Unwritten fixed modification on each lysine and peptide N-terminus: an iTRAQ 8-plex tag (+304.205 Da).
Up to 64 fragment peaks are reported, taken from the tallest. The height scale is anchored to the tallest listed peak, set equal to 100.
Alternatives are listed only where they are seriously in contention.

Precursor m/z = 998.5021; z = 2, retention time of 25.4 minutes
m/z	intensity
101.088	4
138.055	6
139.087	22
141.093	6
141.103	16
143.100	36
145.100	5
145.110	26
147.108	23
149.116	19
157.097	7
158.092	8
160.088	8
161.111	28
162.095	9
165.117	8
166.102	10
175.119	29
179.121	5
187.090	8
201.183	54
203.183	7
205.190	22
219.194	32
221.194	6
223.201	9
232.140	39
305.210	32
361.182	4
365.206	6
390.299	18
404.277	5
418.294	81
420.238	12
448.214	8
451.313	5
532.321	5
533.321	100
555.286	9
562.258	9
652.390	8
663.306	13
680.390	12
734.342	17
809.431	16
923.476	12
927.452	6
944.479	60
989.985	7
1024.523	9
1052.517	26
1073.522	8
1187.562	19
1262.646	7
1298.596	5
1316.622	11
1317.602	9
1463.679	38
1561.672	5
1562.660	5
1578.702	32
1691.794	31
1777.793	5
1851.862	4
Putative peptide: IDFENEPIATNSEGR, probability 99%
Molecular formula: C78[13C]7H134N23[15N]O31
Precursor mass error: +2.2 ppm
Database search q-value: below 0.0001
Source protein: Cytoplasmic aconitate hydratase (A0A3Q1G6C3)
Organism: Acanthochromis polyacanthus
Measured neutral mass: 1994.990 Da
Residues whose order the peaks leave open: P7-I8
Peak identities:
101.088	4	unknown
138.055	6	unknown
139.087	22	unknown
141.093	6	unknown
141.103	16	unknown
143.100	36	unknown
145.100	5	unknown
145.110	26	unknown
147.108	23	unknown
149.116	19	unknown
157.097	7	unknown
158.092	8	y1-17
160.088	8	unknown
161.111	28	unknown
162.095	9	unknown
165.117	8	unknown
166.102	10	unknown
175.119	29	y1
179.121	5	unknown
187.090	8	unknown
201.183	54	unknown
203.183	7	unknown
205.190	22	unknown
219.194	32	unknown
221.194	6	unknown
223.201	9	unknown
232.140	39	y2
305.210	32	whole tag
361.182	4	y3
365.206	6	unknown
390.299	18	a1
404.277	5	unknown
418.294	81	b1
420.238	12	unknown
448.214	8	y4
451.313	5	unknown
532.321	5	unknown
533.321	100	b2
555.286	9	unknown
562.258	9	y5
652.390	8	a3
663.306	13	y6
680.390	12	b3
734.342	17	y7
809.431	16	b4
923.476	12	b5
927.452	6	y9-17
944.479	60	y9
989.985	7	p-17^2+
1024.523	9	a6
1052.517	26	b6
1073.522	8	y10
1187.562	19	y11
1262.646	7	b8
1298.596	5	y12-18
1316.622	11	unknown
1317.602	9	unknown
1463.679	38	y13
1561.672	5	y14-17
1562.660	5	unknown
1578.702	32	y14
1691.794	31	unknown
1777.793	5	unknown
1851.862	4	unknown

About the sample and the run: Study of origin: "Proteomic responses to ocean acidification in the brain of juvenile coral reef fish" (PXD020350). In terms of species, the sample is from Acanthochromis polyacanthus. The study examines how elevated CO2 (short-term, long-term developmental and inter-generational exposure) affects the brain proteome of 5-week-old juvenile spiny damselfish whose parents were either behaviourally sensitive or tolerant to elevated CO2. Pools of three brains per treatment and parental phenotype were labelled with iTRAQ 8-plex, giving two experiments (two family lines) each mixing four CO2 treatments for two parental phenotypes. Recorded for this sample: material: whole brain; time: juvenile, 5 weeks old; extract: protein, tryptic peptides, SCX fractionated; mixed channels: control and elevated CO2 (short-term, long-term, inter-generational) for sensitive and tolerant parental phenotypes. Protein cleavage by trypsin. Which instrument? Q Exactive HF.